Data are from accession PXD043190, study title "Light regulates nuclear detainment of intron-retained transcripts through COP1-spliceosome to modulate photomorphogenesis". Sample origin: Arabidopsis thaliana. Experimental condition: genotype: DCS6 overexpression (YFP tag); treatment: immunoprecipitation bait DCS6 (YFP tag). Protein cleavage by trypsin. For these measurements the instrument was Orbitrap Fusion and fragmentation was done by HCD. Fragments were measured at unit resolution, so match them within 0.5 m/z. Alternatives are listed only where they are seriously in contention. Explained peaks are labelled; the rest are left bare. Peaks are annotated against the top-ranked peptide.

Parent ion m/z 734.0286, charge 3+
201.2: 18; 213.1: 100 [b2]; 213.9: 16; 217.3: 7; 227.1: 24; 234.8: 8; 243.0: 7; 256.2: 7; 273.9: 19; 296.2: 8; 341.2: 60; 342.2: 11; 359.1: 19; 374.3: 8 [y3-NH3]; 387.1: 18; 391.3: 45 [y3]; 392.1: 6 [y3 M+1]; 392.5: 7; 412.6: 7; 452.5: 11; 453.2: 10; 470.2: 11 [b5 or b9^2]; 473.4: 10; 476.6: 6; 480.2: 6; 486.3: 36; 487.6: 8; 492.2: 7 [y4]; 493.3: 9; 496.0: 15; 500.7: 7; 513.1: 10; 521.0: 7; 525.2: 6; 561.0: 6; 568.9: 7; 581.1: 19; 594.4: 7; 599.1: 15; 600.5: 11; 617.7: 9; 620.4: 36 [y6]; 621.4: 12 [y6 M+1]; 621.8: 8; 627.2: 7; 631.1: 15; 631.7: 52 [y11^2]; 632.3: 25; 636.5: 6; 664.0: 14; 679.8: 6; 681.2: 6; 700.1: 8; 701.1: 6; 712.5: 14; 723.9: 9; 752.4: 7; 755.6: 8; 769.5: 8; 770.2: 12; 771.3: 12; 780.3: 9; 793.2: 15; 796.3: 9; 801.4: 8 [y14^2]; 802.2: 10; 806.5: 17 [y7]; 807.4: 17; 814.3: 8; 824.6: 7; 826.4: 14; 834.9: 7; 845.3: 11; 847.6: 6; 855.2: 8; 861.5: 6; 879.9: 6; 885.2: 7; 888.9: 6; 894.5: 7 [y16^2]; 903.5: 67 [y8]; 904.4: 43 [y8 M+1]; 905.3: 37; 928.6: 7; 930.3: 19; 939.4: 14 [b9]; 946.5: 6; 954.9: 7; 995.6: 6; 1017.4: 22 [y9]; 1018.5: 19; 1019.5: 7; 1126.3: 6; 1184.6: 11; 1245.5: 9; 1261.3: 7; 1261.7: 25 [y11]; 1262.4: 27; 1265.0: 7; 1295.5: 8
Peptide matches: {"LVISGEPENPM[+15.9949]NPWGATPFK": "99%"}
Mods: oxidation on M11; Chemical formula: C100H150N24O30S; Cleavages seen: 10 of 19; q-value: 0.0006; Precursor neutral mass: 2199.064 Da; Order not fixed by the main ion series: L1-V2, I3-S4, G5-E6, P7-N9, P10-M11, G15-A16, P18-K20